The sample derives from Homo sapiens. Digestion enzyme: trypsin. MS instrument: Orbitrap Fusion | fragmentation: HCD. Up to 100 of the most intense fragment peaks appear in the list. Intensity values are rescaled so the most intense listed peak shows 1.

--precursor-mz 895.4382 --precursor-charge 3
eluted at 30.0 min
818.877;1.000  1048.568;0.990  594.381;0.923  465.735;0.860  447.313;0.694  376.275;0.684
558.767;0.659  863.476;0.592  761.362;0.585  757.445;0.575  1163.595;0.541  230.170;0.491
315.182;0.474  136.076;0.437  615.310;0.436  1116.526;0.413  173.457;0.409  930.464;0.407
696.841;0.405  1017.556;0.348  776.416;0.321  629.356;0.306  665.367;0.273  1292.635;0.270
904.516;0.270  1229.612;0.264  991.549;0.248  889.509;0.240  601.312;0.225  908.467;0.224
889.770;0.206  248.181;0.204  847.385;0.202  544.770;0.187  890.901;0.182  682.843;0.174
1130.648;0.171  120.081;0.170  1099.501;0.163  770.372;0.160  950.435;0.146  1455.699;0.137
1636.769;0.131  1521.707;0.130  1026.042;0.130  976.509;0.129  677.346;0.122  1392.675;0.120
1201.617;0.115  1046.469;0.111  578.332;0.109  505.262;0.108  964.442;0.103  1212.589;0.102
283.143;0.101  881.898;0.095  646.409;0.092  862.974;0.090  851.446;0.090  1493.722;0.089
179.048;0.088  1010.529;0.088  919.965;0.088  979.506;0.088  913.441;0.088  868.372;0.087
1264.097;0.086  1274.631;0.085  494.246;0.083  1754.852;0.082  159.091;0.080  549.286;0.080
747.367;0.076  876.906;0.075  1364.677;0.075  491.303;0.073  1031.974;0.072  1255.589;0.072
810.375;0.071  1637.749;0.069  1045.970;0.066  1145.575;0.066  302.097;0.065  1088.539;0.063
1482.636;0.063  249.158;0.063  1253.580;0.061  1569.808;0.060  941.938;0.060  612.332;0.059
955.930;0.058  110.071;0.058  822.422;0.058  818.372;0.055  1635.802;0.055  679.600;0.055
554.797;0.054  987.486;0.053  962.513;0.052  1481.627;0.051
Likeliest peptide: [+229.1629]-RQDWDGELYEN[+0.9840]GSFYFAK[+229.1629] (prob. 99%)
Modified residues: a TMT 6/10/11-plex tag on the N-terminus, deamidation on N11 and a TMT 6/10/11-plex tag on K18; Molecular formula: C118[13C]8H176N26[15N]2O37; Precursor error: -1.2 ppm; Neutral mass: 2683.293 Da; Order not shown by the fragments: R1-D3, W4-D5
Identified fragments: {"120.081": "imm F", "136.076": "imm Y", "159.091": "imm W", "230.170": "tag ion", "249.158": "b2-NH3(2+)", "302.097": "int. DGE", "315.182": "b3(2+)", "376.275": "y1", "447.313": "y2", "465.735": "b5(2+)", "494.246": "b6(2+)", "558.767": "b7(2+)", "594.381": "y3", "612.332": "b3-NH3", "615.310": "b8(2+)", "629.356": "b3", "696.841": "b9(2+)", "757.445": "y4", "761.362": "b10(2+)", "818.877": "b11(2+)", "847.385": "b12(2+)", "881.898": "b13-H2O(2+)", "889.770": "p-NH3(3+)", "890.901": "b13(2+)", "904.516": "y5", "913.441": "b5-NH3", "930.464": "b5", "955.930": "b14-NH3(2+)", "964.442": "b14(2+)", "987.486": "b6", "991.549": "y6", "1045.970": "b15(2+)", "1046.469": "b15(2+) 13C", "1048.568": "y7", "1088.539": "a7", "1099.501": "b7-NH3", "1116.526": "b7", "1145.575": "y8-H2O", "1163.595": "y8", "1201.617": "a8", "1212.589": "b8-NH3", "1229.612": "b8", "1274.631": "y9-H2O", "1292.635": "y9", "1364.677": "a9", "1392.675": "b9", "1455.699": "y10", "1493.722": "a10", "1521.707": "b10", "1754.852": "y13"}